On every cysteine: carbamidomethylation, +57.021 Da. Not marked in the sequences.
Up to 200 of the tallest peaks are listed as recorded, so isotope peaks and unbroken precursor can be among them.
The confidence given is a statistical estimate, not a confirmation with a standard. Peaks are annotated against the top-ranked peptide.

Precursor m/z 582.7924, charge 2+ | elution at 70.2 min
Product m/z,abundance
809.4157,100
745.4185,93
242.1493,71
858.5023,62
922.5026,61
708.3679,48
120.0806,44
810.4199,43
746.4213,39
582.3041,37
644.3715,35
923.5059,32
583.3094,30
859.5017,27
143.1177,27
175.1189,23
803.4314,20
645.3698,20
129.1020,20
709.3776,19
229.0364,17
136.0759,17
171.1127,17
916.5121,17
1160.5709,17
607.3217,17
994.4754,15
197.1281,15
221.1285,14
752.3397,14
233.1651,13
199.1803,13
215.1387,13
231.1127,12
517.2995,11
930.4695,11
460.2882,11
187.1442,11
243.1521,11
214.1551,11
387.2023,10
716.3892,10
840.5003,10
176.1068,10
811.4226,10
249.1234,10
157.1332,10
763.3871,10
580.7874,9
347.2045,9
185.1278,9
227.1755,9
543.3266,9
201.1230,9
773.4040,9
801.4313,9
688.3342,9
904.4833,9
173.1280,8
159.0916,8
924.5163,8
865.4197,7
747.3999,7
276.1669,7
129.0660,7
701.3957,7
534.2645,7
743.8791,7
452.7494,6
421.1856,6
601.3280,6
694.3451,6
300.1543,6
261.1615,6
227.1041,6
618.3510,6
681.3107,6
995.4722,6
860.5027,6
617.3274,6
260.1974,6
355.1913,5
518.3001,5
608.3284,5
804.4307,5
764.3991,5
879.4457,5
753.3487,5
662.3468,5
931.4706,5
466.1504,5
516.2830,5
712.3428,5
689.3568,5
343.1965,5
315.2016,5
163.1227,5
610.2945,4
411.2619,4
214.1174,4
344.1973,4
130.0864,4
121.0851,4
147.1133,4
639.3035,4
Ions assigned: y1 (175.1189), y3 (421.1856), y4 (534.2645), y5 (681.3107), y6 (752.3397), y7 (865.4197), y8 (994.4754), b2 (171.1127), b3 (300.1543), y7-CH4SO (801.4313), y8-CH4SO (930.4695), a2 (143.1177), y6 isotope (753.3487), y8-CH4SO isotope (931.4706), y8 isotope (995.4722)
Proposed sequence: AVELAM(+15.99)IMDR, 90%
Modified residues: oxidation on M6 | Matched intensity: 10% | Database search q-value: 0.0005
Looks chimeric with: GAILTTM(+15.99)LATR (2+, m/z 582.33): b2 (129.0660), b3 (242.1493), y2 (276.1669), y3 (347.2045), y4 (460.2882), y5 (607.3217), y6 (708.3679), y7 (809.4157), y8 (922.5026)

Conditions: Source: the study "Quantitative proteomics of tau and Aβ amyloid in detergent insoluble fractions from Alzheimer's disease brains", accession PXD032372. Origin (species): Homo sapiens. Recorded for this sample: material: frontal cortex; clinical group: Alzheimer's disease. Digested with trypsin. Instrument and fragmentation method: Orbitrap Eclipse, HCD.